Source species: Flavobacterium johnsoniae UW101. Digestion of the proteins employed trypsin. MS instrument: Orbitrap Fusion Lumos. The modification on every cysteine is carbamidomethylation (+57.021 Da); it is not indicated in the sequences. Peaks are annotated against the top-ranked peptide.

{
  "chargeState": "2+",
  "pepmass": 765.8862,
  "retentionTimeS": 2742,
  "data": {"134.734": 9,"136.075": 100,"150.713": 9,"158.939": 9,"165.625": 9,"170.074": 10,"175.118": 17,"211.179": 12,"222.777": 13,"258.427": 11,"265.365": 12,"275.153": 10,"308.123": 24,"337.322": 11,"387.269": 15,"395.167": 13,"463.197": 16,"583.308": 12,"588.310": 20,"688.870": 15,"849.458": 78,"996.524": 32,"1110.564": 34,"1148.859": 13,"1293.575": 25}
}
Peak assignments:
y1 +R 175.118
y3 +IV 387.269
y6 +PFW[Dioxidation] 849.458
y7 +F 996.524
y8 +N 1110.564
b3 +SGY 308.123
y4-NH3 588.310
internal PFW[Dioxidation] 463.197
immonium Y 136.075
Best candidate: SGYLNFPFW[Dioxidation]IVR, probability 85%
Molecular formula: C75H103N17O18
Calculated monoisotopic mass: 1529.7667 Da
Intensity explained: 64%
Bonds covered: 6 of 11
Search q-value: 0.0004
Protein: Quinol:cytochrome C oxidoreductase (Fjoh_1639, A5FJE2)
Protein's organism: Flavobacterium johnsoniae
Order not shown by the fragments: S1-Y3, P7-W9, I10-V11